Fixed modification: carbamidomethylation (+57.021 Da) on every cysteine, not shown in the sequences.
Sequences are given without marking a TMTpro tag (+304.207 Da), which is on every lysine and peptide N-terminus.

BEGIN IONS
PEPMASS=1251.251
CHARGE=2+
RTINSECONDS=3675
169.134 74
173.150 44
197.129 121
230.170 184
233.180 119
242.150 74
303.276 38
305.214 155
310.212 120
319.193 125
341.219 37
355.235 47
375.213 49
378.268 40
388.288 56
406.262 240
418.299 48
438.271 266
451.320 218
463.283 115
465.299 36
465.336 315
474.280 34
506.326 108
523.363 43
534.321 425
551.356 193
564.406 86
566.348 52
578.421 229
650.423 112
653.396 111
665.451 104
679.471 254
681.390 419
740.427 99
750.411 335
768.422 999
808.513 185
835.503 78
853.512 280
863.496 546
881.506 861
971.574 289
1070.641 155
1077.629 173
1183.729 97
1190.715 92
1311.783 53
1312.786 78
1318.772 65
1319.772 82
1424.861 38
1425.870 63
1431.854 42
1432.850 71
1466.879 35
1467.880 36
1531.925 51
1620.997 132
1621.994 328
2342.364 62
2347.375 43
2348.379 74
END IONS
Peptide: TGAFSIPVIQIVYE[Methyl]TLK (80%)
Measured neutral mass: 2500.487 Da
Explained peaks: 451.320 = y1, 564.406 = y2, 665.451 = y3, 808.513 = y4, 971.574 = y5, 1070.641 = y6, 1183.729 = y7, 1311.783 = y8, 1424.861 = y9, 1620.997 = y11, 406.262 = b1, 463.283 = b2, 534.321 = b3, 681.390 = b4, 768.422 = b5, 881.506 = b6, 1077.629 = b8, 1190.715 = b9, 1318.772 = b10, 1431.854 = b11, 750.411 = b5-H2O, 863.496 = b6-H2O, 378.268 = a1, 506.326 = a3, 653.396 = a4, 740.427 = a5, 853.512 = a6, 169.134 = internal PV-CO, 197.129 = internal PV, 242.150 = internal IQ, 310.212 = internal IPV, 341.219 = internal VIQ, 355.235 = internal IQI, 438.271 = internal PVIQ, 551.356 = internal PVIQI, 650.423 = internal PVIQIV, 305.214 = whole tag, 1312.786 = y8 13C, 1319.772 = b10 13C, 1425.870 = y9 13C, 1432.850 = b11 13C

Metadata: The sample under study is from Homo sapiens. The sample: material: cells; health: childhood B cell precursor acute lymphoblastic leukemia; extract: soluble protein after heat treatment; fraction: 56. Digestion of the proteins employed trypsin. Mass spectrometer: Q Exactive HF. Fragmentation method: HCD.